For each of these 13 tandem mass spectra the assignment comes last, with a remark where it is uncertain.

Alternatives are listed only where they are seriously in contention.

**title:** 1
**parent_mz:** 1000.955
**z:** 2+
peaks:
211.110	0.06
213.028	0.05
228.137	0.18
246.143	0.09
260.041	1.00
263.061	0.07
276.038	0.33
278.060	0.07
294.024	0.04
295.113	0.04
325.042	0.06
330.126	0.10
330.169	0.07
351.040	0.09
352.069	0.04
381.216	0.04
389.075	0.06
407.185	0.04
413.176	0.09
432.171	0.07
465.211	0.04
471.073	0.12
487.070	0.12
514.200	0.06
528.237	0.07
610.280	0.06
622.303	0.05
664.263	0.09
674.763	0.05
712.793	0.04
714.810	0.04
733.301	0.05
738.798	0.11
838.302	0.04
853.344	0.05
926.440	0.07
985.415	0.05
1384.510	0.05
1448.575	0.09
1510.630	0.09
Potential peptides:
* LNPTSNGAGNNGNNNNTTNL (weak, 60%)
Explained peaks:
211.110 → b2-17
228.137 → b2
246.143 → y2
330.169 → y3-17
610.280 → b6-17
926.440 → b10

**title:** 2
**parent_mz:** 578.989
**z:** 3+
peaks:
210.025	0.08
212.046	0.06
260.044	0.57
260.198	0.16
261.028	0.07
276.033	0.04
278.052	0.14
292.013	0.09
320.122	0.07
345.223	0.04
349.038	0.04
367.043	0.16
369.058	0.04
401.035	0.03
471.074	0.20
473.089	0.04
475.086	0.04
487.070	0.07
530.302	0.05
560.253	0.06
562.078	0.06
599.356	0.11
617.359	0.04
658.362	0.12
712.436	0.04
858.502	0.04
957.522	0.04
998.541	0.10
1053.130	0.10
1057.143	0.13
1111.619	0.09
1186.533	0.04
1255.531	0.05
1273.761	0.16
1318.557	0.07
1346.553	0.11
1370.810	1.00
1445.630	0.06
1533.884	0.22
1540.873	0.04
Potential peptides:
* SNYPIYRSPNLGILK (strong, 90%)
Matched intensity: 33%
Explained peaks:
260.198 → y2
1273.761 → y11
1370.810 → y12
1533.884 → y13

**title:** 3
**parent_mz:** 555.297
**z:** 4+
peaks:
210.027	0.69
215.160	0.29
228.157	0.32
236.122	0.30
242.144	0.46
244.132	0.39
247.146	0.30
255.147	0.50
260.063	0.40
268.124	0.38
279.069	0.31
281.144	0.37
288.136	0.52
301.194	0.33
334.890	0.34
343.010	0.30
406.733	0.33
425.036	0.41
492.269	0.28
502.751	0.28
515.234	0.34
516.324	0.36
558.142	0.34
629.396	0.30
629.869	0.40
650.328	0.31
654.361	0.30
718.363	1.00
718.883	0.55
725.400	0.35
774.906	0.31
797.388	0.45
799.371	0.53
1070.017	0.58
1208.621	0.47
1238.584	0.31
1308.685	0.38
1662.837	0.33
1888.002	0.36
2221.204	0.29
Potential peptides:
* KYFQTEYPQSGLFIQLQK (weak, 60%)
Explained peaks:
516.324 → y4
629.396 → y5
629.869 → y11^2+
650.328 → b5-18
797.388 → b6

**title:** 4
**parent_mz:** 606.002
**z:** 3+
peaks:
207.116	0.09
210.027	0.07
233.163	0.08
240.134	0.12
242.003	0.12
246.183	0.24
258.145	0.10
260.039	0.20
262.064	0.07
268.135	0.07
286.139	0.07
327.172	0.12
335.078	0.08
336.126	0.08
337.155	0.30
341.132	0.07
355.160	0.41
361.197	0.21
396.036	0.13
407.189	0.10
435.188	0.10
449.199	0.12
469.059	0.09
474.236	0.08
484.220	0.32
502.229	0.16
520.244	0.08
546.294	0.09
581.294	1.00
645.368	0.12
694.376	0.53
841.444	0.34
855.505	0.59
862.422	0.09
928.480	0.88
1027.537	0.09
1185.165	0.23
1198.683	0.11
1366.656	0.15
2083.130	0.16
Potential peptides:
* LRFQEMGVPIVSNIGR (strong, 90%)
Matched intensity: 11%
Explained peaks:
546.294 → y5
645.368 → y6
855.505 → y8
862.422 → b7

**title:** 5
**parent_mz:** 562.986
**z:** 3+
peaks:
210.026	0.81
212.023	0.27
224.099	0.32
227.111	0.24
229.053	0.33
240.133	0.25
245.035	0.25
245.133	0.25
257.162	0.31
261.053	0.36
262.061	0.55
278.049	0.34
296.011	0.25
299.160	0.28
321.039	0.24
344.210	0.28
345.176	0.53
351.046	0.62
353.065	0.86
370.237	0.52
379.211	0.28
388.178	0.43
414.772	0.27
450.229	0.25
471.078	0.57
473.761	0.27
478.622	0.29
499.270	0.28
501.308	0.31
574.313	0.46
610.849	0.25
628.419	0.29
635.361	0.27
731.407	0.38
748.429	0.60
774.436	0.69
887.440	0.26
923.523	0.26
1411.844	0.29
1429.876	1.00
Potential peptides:
* EGAPLKGLFSIEGLQK (weak, 60%)
Explained peaks:
257.162 → y2-18
344.210 → y6^2+
379.211 → y7-17^2+
450.229 → b5-18
574.313 → y5
635.361 → b7-18
748.429 → b8-18
774.436 → y7
1411.844 → y13-18

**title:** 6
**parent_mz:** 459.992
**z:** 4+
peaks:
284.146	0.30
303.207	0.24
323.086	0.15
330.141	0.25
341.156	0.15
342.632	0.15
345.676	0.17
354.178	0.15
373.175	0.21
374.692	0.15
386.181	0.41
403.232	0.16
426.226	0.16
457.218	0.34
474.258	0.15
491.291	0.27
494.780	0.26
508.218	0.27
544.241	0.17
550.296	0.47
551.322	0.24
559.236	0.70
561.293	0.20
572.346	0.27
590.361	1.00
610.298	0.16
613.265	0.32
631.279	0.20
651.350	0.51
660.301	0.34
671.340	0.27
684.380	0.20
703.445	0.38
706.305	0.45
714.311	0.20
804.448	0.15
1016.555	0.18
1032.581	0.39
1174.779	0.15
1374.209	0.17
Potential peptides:
* KEDADFVSNQIVTSRK (strong, 90%)
Matched intensity: 35%
Explained peaks:
330.141 → internal-SNQ
373.175 → b3
491.291 → y4
559.236 → b5
572.346 → y5-18
590.361 → y5
703.445 → y6
706.305 → b6
1032.581 → y9

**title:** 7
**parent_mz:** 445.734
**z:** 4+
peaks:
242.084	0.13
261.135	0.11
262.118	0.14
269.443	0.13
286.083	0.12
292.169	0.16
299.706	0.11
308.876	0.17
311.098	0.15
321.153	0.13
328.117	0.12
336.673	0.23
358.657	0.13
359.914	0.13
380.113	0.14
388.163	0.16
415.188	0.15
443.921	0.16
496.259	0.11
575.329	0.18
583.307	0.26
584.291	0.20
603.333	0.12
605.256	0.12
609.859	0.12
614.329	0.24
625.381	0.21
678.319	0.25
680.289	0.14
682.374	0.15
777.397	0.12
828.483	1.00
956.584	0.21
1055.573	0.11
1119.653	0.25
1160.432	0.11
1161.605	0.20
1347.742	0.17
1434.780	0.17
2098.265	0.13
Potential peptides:
* SNGSSEVYKPKEEVVK (strong, 90%)
Matched intensity: 34%
Explained peaks:
583.307 → internal-PKEEV
603.333 → y5
609.859 → y10^2+
682.374 → internal-PKEEVV
828.483 → y7
956.584 → y8
1119.653 → y9
1347.742 → y11
1434.780 → y12

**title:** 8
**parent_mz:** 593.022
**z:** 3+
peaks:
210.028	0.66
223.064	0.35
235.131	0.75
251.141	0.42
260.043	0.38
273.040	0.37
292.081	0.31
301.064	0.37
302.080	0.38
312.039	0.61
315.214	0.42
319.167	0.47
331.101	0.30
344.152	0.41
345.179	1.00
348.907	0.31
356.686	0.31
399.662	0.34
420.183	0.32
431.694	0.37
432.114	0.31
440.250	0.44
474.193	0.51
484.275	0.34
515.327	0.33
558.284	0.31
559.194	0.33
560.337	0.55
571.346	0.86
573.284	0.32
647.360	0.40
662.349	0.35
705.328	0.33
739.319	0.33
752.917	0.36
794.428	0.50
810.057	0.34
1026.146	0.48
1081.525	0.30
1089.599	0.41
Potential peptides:
* LIATTALISVFSTQLAK (strong, 90%)
Matched intensity: 14%
Explained peaks:
560.337 → y5
571.346 → b6
647.360 → y6
794.428 → y7

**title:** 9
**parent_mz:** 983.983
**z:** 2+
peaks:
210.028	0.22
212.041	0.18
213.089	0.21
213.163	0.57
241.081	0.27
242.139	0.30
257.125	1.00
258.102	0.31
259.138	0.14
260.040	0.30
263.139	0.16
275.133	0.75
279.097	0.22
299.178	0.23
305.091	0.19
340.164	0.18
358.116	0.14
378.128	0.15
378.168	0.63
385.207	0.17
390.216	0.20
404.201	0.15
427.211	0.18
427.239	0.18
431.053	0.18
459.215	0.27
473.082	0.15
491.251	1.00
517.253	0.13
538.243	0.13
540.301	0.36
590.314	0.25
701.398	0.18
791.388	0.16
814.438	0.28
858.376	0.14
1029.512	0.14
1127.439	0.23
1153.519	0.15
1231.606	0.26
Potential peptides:
* LVYDVC[Carbamidomethyl]SGMKPISELQQ (strong, 90%)
Matched intensity: 45%
Explained peaks:
213.163 → b2
257.125 → y2-18
258.102 → y2-17
275.133 → y2
305.091 → internal-C[Carbamidomethyl]SG
491.251 → b4
517.253 → y4
540.301 → internal-PISEL
590.314 → b5
814.438 → y7
1153.519 → b10

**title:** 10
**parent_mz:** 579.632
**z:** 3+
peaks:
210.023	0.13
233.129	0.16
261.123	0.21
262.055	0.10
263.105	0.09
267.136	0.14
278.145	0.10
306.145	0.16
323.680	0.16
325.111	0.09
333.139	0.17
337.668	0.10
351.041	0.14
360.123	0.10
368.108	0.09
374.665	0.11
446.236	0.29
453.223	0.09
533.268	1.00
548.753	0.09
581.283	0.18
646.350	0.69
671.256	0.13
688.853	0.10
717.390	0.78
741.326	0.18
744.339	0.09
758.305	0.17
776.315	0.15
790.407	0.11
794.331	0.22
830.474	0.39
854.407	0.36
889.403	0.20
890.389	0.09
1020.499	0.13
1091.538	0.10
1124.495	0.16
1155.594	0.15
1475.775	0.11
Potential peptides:
* FANGESSTILAISGVDR (strong, 90%)
Matched intensity: 54%
Explained peaks:
267.136 → y5^2+
323.680 → y6^2+
446.236 → y4
533.268 → y5
646.350 → y6
717.390 → y7
776.315 → b8-18
794.331 → b8
830.474 → y8
889.403 → b9-18
890.389 → b9-17
1020.499 → b10
1091.538 → b11

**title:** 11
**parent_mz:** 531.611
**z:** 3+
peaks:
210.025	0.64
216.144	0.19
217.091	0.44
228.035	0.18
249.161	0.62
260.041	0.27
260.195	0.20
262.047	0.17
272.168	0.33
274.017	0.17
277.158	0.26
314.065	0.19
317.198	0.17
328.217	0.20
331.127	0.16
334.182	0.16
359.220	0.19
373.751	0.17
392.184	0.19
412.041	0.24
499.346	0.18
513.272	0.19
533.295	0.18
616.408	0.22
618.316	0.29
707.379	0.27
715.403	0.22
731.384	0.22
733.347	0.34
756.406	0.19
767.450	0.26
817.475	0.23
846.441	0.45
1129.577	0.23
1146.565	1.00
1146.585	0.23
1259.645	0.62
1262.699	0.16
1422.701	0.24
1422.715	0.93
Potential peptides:
* GIYLDADNDKDLIK (strong, 90%)
Matched intensity: 28%
Explained peaks:
260.195 → y2
334.182 → b3
392.184 → internal-YLD
616.408 → y5
1146.565 → y10
1259.645 → y11
1422.715 → y12

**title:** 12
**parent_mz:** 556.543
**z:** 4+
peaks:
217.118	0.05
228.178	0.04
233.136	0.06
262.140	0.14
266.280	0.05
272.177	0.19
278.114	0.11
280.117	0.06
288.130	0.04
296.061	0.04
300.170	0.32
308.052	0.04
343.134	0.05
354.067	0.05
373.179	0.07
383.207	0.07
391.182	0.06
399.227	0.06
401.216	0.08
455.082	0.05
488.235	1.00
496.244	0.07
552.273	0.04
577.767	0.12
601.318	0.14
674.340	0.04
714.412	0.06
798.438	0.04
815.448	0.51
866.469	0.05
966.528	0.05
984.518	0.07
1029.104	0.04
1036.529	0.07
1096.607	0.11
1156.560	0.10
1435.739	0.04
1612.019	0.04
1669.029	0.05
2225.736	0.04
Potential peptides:
* MKDRESIMYPLQVIESVGK (weak, 60%)
Explained peaks:
496.244 → b8^2+
577.767 → b9^2+
714.412 → y7-17

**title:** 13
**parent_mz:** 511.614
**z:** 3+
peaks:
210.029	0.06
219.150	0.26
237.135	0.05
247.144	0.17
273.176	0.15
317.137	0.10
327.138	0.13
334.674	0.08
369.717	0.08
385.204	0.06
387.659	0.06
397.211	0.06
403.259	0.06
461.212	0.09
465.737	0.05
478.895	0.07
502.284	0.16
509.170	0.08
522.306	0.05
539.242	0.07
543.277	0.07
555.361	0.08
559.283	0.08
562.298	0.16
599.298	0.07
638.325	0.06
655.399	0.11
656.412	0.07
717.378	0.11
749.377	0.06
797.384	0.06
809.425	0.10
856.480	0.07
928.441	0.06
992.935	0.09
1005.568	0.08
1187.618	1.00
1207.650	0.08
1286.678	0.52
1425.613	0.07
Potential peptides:
* VFVPNLRNDSMLK (strong, 90%)
Matched intensity: 42%
Explained peaks:
219.150 → a2
247.144 → b2
717.378 → y12^2+
1187.618 → y10
1286.678 → y11

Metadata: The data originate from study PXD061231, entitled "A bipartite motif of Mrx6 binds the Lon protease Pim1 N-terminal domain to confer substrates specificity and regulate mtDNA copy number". This sample is of Saccharomyces cerevisiae origin. Digestion protease: trypsin. These spectra were measured on impact II. These are deconvoluted peaks, so an ion of higher charge, the precursor included, can appear at its 1+ m/z.